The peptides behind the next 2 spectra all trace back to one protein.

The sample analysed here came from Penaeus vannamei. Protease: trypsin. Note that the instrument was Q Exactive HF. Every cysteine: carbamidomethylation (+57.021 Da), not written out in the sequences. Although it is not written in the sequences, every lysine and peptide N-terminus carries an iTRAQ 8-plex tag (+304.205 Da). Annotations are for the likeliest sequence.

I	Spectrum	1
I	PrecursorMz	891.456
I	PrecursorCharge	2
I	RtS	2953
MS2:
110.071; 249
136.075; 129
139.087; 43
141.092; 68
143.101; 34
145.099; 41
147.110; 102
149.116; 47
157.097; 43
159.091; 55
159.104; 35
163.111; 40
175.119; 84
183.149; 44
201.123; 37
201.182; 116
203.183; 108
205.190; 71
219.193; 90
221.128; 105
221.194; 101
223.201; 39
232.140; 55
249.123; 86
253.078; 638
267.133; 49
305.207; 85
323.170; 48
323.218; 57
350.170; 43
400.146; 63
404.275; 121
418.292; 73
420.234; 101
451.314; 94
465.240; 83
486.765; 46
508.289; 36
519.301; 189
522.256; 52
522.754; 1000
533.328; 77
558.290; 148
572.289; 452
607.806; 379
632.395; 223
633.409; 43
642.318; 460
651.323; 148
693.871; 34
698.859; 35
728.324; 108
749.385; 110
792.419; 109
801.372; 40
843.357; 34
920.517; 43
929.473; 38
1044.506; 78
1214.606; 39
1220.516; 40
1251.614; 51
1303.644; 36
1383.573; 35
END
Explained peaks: 267.133 y(2) +FT; 404.275 b(1) +V; 519.301 b(2) +D; 632.395 b(3) +I; 792.419 b(4) +C; 929.473 b(5) +H; 1044.506 b(6) +D; 522.754 b(6)++; 572.289 b(7)++ +V; 1214.606 b(8) +A; 607.806 b(8)++; 651.323 b(9)++ +S; 249.123 y(2)-H2O; 350.170 y(3)-H2O; 642.318 b(9)-H2O++; 698.859 b(10)-H2O++; 749.385 b(11)-H2O++; 201.123 internal SI; 110.071 imm H
Best match: VDICHDVASITFT - almost certain, 99%

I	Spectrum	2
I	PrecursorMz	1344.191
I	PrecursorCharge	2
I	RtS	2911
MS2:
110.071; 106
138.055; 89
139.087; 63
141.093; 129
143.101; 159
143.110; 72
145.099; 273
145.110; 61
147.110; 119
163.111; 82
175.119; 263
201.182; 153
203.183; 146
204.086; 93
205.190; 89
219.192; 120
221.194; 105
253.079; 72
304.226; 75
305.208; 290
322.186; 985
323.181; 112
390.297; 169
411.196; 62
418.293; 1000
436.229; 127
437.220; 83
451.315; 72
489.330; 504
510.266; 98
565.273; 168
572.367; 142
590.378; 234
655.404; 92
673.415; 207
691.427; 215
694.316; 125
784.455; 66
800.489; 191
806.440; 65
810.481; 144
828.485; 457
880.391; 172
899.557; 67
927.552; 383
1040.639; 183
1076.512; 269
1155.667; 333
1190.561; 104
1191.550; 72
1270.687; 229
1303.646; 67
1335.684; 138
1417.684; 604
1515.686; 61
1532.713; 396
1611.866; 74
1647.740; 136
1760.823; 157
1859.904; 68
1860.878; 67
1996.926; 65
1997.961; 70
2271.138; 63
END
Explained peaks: 175.119 y(1) +R; 322.186 y(2) +F; 436.229 y(3) +N; 565.273 y(4) +E; 694.316 y(5) +E; 880.391 y(6) +W; 1076.512 y(8) +PV; 1190.561 y(9) +N; 1303.646 y(10) +L; 1417.684 y(11) +N; 1532.713 y(12) +N[Deamidated]; 1647.740 y(13) +D; 1760.823 y(14) +I; 1859.904 y(15) +V; 1996.926 y(16) +H; 418.293 b(1) +I; 489.330 b(2) +A; 590.378 b(3) +T; 691.427 b(4) +T; 828.485 b(5) +H; 927.552 b(6) +V; 1040.639 b(7) +I; 1155.667 b(8) +D; 1270.687 b(9) +N[Deamidated]; 1611.866 b(12) +NLN; 806.440 b(12)++; 1515.686 y(12)-NH3; 572.367 b(3)-H2O; 673.415 b(4)-H2O; 810.481 b(5)-H2O; 390.297 a(1); 800.489 a(5); 899.557 a(6); 1335.684 precursor-NH3++; 411.196 internal ATTH; 110.071 imm H
Best match: IATTHVIDN[Deamidated]NLNPVWEENFR - almost certain, 99%

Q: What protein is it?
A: phospholipase D (C7M84_008512, A0A3R7PIK3).

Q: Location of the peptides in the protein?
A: IATTHVIDNNLNPVWEENFR (231-250), VDICHDVASITFT (251-263).

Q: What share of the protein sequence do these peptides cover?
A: 3% of the protein: 33 of 948 residues.